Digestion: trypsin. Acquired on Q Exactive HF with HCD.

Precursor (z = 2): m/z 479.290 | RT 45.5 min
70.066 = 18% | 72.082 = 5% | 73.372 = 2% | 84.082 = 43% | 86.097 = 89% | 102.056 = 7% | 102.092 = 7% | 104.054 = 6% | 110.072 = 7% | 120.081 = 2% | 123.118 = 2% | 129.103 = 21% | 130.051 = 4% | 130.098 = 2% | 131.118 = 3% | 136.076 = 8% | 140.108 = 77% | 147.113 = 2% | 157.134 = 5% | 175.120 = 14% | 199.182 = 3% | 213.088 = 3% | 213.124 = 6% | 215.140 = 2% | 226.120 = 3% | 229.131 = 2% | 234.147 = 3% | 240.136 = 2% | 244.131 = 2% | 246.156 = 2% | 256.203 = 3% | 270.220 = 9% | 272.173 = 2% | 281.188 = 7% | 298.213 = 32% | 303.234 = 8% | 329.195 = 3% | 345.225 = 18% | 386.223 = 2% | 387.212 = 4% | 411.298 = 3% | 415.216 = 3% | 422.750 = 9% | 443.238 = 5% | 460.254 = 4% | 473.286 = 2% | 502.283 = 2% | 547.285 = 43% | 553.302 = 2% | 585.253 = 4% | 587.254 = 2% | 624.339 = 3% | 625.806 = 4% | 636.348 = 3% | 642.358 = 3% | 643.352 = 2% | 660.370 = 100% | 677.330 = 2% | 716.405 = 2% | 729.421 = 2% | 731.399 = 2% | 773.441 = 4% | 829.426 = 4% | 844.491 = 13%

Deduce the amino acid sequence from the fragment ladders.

The precursor m/z of 479.290 at charge 2+ translates to a neutral mass of 956.565 Da.

Starting from water plus a proton (19.018), the y series reads from the C-terminus:
y1 175.120: +156.102 = R
y2 246.156: +71.036 = A
y3 345.225: +99.069 = V
y4 460.254: +115.029 = D
y5 547.285: +87.031 = S
y6 660.370: +113.085 = L/I
y ion 844.491: +184.121 = perhaps A + L/I (order unknown)
MH+ exceeds the last y ion by 113.08, corresponding to L/I

b series, read from the N-terminus, starting from a proton (1.007):
b ion 298.213: +297.206 = a gap, not read here
b ion 411.298: +113.085 = L/I

From these steps alone: L{184.121}LSDVAR. Leu and Ile weigh the same, so both are written L.

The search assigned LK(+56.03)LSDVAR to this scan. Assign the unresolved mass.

184.121: K(+56.03), 184.121 by calculation
Its calculated mass is 956.565 Da, and the precursor gives 956.565.

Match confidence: very likely, 90%
Assigned peaks:
mz,ion
175.120,y1+
246.156,y2+
345.225,y3+
460.254,y4+
547.285,y5+
660.370,y6+
844.491,y7+
422.750,y7++
298.213,b2+
411.298,b3+
229.131,y2-NH3+
642.358,y6-H2O+
281.188,b2-NH3+
270.220,a2+
72.082,Imm-V
86.097,Imm-L/I